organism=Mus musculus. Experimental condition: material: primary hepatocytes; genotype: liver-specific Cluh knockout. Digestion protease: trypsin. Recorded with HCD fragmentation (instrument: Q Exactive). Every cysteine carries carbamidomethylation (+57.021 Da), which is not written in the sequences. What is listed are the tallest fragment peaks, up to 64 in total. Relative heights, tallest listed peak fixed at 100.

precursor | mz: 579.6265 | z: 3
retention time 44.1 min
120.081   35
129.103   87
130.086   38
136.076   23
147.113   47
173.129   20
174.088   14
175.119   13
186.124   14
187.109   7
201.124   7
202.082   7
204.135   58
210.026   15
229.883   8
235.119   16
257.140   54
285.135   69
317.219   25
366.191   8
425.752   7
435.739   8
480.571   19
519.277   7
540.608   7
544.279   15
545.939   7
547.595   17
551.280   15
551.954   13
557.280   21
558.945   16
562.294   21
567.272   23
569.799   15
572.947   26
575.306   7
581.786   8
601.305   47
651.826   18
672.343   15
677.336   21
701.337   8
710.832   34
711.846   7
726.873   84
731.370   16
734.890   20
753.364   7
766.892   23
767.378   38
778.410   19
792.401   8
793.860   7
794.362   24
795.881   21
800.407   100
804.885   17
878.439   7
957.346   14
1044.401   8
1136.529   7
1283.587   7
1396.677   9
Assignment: HFVSERKYDEELGK, 99%
Molecular formula: C77H117N21O25; Share of listed intensity explained: 55%; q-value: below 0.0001; From protein: SPATS2-like protein (Spats2l, Q91WJ7); Location: 320-333; Observed mass: 1735.858 Da; Order taken from the database: S4-D9
Marked peaks: {"120.081": "F immonium", "129.103": "y1-H2O", "130.086": "y1-NH3", "136.076": "Y immonium", "147.113": "y1", "186.124": "y2-H2O", "187.109": "y2-NH3", "204.135": "y2", "257.140": "a2", "285.135": "b2", "317.219": "y3", "366.191": "b3-H2O", "575.306": "y5", "581.786": "b9(2+)", "677.336": "y11(2+)", "710.832": "b11(2+)", "726.873": "y12(2+)", "767.378": "b12(2+)", "795.881": "b13(2+)", "800.407": "y13(2+)"}